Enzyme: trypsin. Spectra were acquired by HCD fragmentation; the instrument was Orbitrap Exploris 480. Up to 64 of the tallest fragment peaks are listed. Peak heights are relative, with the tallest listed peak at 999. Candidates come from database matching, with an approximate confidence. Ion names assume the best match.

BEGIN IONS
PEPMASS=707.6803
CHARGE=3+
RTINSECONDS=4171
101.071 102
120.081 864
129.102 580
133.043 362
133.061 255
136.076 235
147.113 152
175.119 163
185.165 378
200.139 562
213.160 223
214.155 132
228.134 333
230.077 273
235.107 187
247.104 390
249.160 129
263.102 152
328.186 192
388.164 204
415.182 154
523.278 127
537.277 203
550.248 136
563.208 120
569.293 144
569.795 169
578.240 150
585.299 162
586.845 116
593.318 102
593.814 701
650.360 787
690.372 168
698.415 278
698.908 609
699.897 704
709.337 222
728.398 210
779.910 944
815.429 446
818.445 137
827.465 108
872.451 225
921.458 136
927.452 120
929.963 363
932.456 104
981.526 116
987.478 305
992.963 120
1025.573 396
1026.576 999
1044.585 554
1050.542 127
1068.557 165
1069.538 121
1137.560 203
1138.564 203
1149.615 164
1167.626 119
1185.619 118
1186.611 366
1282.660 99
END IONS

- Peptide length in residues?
  19 residues long.

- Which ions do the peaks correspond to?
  {"779.910": "y14^2", "120.081": "Imm-F", "650.360": "y12^2", "699.897": "y13^2", "593.814": "y11^2", "815.429": "y15^2", "929.963": "y17^2", "133.043": "Imm-C(cam)", "987.478": "y18^2", "872.451": "y16^2", "537.277": "y10^2", "235.107": "a2", "175.119": "y1", "263.102": "b2", "921.458": "y17-NH3^2", "563.208": "b5"}

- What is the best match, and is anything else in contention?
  {"FDDNAC[+57.0215]VLLNNAGEIRGSR": "high, 90%"}

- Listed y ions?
  y1, y10, y11, y12, y13, y14, y15, y16, y17 and y18.

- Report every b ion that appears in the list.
  b2 and b5.